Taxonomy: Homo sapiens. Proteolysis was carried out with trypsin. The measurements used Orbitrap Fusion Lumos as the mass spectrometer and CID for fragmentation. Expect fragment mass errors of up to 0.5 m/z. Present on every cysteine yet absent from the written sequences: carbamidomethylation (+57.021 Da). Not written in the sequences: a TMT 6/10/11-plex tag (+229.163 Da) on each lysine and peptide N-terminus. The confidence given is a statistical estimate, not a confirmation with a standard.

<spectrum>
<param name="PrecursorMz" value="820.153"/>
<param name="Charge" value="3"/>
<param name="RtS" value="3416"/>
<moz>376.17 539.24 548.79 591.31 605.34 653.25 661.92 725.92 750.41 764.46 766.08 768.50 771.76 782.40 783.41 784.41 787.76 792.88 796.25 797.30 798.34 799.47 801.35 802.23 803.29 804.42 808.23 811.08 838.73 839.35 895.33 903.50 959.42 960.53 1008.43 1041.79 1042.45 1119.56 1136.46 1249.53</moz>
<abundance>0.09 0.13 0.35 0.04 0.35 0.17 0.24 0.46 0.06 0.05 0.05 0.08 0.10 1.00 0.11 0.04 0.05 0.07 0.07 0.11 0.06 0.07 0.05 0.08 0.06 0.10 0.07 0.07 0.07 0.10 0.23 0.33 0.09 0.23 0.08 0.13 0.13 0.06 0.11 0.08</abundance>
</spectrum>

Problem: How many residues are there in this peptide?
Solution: It has 17 residues.

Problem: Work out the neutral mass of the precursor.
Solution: 2457.437 Da, calculated as (m/z − 1.00728) × 3.

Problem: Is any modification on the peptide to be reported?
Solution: No.

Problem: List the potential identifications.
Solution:
1) VITESTVHLIQLLENYK | 0.99

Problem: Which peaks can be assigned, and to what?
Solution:
| m/z | ion |
|---|---|
| 376.17 | y1 |
| 539.24 | y2 |
| 548.79 | b8++ |
| 605.34 | b9++ |
| 653.25 | y3 |
| 661.92 | b10++ |
| 725.92 | b11++ |
| 750.41 | y10++ |
| 782.40 | b12++ or y4 |
| 839.35 | b13++ |
| 895.33 | y5 |
| 903.50 | b14++ |
| 959.42 | b7 |
| 960.53 | b15++ |
| 1008.43 | y6 |
| 1042.45 | b16++ |
| 1119.56 | y7-NH3 |
| 1136.46 | y7 |
| 1249.53 | y8 |

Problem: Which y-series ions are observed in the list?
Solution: y1, y2, y3, y5, y6, y7, y8 and y10.

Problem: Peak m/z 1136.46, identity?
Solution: m/z 1136.46 = y7; the last 7 residues (QLLENYK), charge 1+.

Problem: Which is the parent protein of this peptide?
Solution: Tripartite motif-containing protein 16-like protein (TRIM16L, Q309B1), residues 97 to 113 (other genes whose proteins hold it: 1).